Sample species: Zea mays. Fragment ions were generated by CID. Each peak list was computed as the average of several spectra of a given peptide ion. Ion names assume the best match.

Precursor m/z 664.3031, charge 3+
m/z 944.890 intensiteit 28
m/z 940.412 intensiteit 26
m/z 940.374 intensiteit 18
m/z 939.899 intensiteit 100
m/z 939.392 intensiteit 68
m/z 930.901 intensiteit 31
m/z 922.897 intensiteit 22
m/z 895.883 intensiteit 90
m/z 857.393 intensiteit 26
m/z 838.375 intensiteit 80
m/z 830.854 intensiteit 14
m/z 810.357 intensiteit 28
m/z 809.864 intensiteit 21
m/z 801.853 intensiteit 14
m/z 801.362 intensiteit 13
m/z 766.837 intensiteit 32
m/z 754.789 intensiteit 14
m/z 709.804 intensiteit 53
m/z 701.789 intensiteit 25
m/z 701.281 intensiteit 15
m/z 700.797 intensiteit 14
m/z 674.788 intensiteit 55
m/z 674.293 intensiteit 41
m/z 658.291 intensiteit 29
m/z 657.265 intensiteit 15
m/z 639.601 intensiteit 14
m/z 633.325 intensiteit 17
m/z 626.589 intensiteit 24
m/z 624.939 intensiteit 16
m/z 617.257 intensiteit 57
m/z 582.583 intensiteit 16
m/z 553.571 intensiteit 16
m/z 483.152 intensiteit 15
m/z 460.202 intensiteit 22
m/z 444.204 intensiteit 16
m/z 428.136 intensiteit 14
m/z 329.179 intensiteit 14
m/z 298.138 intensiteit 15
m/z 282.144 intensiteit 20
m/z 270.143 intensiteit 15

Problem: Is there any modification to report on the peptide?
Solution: The answer is no.

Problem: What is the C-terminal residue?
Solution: That is lysine (K).

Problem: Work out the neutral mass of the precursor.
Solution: Using (m/z − 1.00728) × 3, the mass is 1989.887 Da.

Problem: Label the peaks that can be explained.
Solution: y6 (633.325); y8 (857.393); y12 2+ (617.257); y13 2+ (674.293); y14 2+ (709.804); y16 2+ (809.864); y17 2+ (838.375); y18 2+ (895.883); y19 2+ (939.392); b5 (460.202); b19 2+ (922.897); y14-H2O 2+ (700.797); y14-NH3 2+ (701.281); y16-NH3 2+ (801.362); y19-NH3 2+ (930.901); b3-H2O (298.138); precursor-H2O 3+ (658.291); internal GSLA (329.179); y13 2+ iso1 (674.788); y16-NH3 2+ iso1 (801.853); y16 2+ iso1 (810.357); y19 2+ iso1 (939.899); y19 2+ iso2 (940.412)

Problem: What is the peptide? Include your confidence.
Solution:
  LSDGSLANSSDSSHGTAEQK: high